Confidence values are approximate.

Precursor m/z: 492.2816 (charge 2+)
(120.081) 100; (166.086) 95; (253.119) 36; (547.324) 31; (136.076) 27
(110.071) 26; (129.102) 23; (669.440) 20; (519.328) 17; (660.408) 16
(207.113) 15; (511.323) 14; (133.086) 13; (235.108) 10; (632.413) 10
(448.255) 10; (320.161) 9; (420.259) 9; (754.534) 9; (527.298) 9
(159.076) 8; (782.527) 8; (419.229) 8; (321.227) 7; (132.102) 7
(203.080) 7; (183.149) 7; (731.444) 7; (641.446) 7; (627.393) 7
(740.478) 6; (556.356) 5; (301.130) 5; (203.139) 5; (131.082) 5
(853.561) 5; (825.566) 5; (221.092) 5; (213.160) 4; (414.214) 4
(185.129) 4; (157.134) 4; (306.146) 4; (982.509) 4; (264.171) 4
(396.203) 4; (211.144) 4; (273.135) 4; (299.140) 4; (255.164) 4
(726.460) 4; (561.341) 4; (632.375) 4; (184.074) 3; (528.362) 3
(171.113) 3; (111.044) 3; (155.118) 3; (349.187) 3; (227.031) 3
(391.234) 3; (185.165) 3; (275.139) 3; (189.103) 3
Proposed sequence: KYGVVIASF
Estimated confidence: confident
Modifications: none | Calculated monoisotopic mass: 982.5488 Da | Error: -0.1 ppm | Backbone bonds with an ion: 6 of 8 | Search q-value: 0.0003 | Source protein: Dedicator of cytokinesis protein 4 (DOCK4, Q8N1I0) | Position in protein: 9-17 | Residues the ladder does not order: K1-G3
Peak labels: immonium F (120.081); internal-AS-CO (131.082); immonium Y (136.076); internal-IA-CO (157.134); internal-AS (159.076); y1 (166.086); internal-IA (185.129); internal-VI-CO (185.165); internal-VI (213.160); internal-YG (221.092); y2-H2O (235.108); y2 (253.119); a2 (264.171); b2-NH3 (275.139); y3-H2O (306.146); internal-YGV (320.161); b3 (349.187); y4-H2O (419.229); a4 (420.259); b4 (448.255); a5 (519.328); b5 (547.324); a6 (632.413); b6 (660.408); b7 (731.444)

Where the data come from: The sample comes from Homo sapiens. Recorded for this sample: material: lung tumor tissue; clinical group: non-small cell lung carcinoma; extract: MHC class I immunoprecipitation (W6/32), eluted peptides. No digest: the peptides were measured without adding a protease. Which instrument? orbitrap.